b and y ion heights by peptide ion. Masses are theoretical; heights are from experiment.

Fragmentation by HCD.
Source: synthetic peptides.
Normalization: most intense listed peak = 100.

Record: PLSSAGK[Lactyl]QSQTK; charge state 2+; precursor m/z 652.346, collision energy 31
1093.55=100 [y10] / 591.31=68 [y5] /
298.18=41 [b3] / 463.25=37 [y4] /
211.14=36 [b2] / 848.45=32 [y7] /
248.16=31 [y2] / 1006.52=24 [y9] /
376.22=18 [y3] / 460.25=15 [y8^2] /
147.11=13 [y1] / 713.38=13 [b7] /
603.82=11 [y11^2] / 919.48=6 [y8] /
421.22=6 [b8^2] / 791.43=5 [y6] /
385.21=3 [b4]

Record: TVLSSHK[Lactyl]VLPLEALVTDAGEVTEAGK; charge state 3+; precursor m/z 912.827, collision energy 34
1037.60=100 [b9] / 1077.51=49 [y11] /
924.51=35 [b8] / 790.39=25 [y8] /
976.46=23 [y10] / 724.41=23 [b13^2] /
1176.57=21 [y12] / 505.26=21 [y5] /
861.43=19 [y9] / 567.83=16 [b10^2] /
275.17=15 [y3] / 1447.82=13 [b13] /
825.45=13 [b7] / 201.12=13 [b2] /
688.89=11 [b12^2] / 604.33=11 [y6] /
204.13=10 [y2] / 404.21=9 [y4] /
1247.74=7 [b11] / 733.37=6 [y7] /
624.37=5 [b11^2] / 314.21=5 [b3] /
1289.66=5 [y13] / 1376.78=4 [b12] /
519.30=4 [b9^2] / 625.33=4 [b6] /
1560.90=4 [b14] / 147.11=3 [y1] /
462.76=3 [b8^2] / 780.95=2 [b14^2] /
1360.70=2 [y14] / 881.01=1 [b16^2] /
401.24=1 [b4]

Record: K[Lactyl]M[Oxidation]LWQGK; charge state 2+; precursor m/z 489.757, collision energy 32
204.13=100 [y2] / 631.36=95 [y5] /
147.11=71 [y1] / 518.27=71 [y4] /
348.16=53 [b2] / 332.19=49 [y3] /
778.39=46 [y6] / 461.24=45 [b3] /
647.32=19 [b4] / 832.40=6 [b6] /
775.38=6 [b5]

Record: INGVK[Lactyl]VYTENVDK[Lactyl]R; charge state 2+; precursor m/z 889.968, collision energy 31
175.12=100 [y1] / 1096.53=72 [y8] /
285.16=67 [b3] / 375.24=65 [y2] /
1195.60=60 [y9] / 933.46=50 [y7] /
1395.71=48 [y10] / 832.42=38 [y6] /
228.13=29 [b2] / 703.37=18 [y5] /
490.26=17 [y3] / 384.22=13 [b4] /
584.34=12 [b5] / 833.43=10 [y13^2] /
645.34=6 [b11^2] / 683.41=5 [b6] /
1494.78=2 [y11]

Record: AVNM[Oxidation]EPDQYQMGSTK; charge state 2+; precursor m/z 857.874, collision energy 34
1154.51=100 [y10] / 523.25=23 [y5] /
285.16=21 [b3] / 392.21=19 [y4] /
814.38=17 [y7] / 651.31=16 [y6] /
942.43=13 [y8] / 171.11=11 [b2] /
1283.56=10 [y11] / 432.19=10 [b4] /
577.76=10 [y10^2] / 1057.46=9 [y9] /
248.16=9 [y2] / 335.19=7 [y3] /
147.11=6 [y1] / 1544.64=3 [y13]

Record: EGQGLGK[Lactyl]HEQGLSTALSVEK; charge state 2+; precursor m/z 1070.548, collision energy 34
462.26=100 [y4] / 276.16=83 [y2] /
575.34=61 [y5] / 1398.72=50 [y13] /
1136.53=48 [b10] / 1306.64=42 [b12] /
1008.47=42 [b9] / 1261.66=41 [y12] /
147.11=36 [y1] / 375.22=35 [y3] /
879.43=33 [b8] / 834.46=32 [y8] /
913.49=30 [y17^2] / 1132.62=27 [y11] /
1565.76=25 [b15] / 1393.67=23 [b13] /
646.38=22 [y6] / 747.42=20 [y7] /
1193.55=20 [b11]

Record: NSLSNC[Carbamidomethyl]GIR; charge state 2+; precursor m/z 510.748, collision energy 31
906.45=100 [y8] / 706.33=81 [y6] /
175.12=80 [y1] / 345.22=45 [y3] /
819.41=45 [y7] / 453.73=34 [y8^2] /
202.08=25 [b2] / 619.30=16 [y5] /
315.17=11 [b3] / 505.26=11 [y4] /
410.21=4 [y7^2] / 288.20=3 [y2] /
516.24=1 [b5] / 676.27=1 [b6]

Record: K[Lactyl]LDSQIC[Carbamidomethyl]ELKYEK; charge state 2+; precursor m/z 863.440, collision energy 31
644.32=100 [b5] / 314.21=80 [b2] /
147.11=61 [y1] / 276.16=53 [y2] /
757.41=33 [b6] / 429.23=32 [b3] /
917.44=15 [b7] / 439.22=14 [y3] /
809.44=10 [y6] / 516.27=9 [b4] /
567.31=7 [y4] / 725.87=5 [b11^2] /
763.38=2 [y12^2] / 1579.77=1 [b12]

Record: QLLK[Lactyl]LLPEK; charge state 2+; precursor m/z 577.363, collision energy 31
373.21=100 [y3] / 147.11=41 [y1] /
486.29=26 [y4] / 599.38=25 [y5] /
355.23=25 [b3] / 912.58=23 [y7] /
242.15=17 [b2] / 276.16=14 [y2] /
799.49=14 [y6] / 456.79=12 [y7^2] /
400.25=12 [y6^2] / 555.35=3 [b4] /
781.52=3 [b6] / 668.43=2 [b5] /
1007.61=2 [b8] / 1025.66=1 [y8] /
513.33=1 [y8^2] / 278.18=1 [b4^2]